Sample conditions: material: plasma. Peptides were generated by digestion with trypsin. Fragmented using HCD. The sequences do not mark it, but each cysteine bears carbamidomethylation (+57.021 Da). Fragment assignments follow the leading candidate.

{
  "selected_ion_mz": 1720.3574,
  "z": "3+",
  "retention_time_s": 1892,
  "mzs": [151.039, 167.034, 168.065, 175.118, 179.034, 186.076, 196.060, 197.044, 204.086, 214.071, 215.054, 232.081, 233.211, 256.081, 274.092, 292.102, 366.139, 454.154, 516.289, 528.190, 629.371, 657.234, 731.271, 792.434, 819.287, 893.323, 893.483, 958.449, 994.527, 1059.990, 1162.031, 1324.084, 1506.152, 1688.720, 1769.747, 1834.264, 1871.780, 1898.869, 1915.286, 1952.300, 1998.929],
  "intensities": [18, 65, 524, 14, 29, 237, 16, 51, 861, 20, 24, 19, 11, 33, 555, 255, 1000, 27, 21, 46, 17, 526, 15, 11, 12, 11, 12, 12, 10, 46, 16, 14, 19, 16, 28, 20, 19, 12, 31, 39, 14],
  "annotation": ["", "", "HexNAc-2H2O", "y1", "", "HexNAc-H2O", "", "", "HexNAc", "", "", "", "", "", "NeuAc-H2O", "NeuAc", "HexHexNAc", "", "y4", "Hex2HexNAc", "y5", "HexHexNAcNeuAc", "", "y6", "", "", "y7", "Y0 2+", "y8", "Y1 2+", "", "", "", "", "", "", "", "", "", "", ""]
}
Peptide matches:
* QDQCIYNTTYLNVQR, glycosylated (about 3243 Da of glycan, composition uncertain) (fairly confident)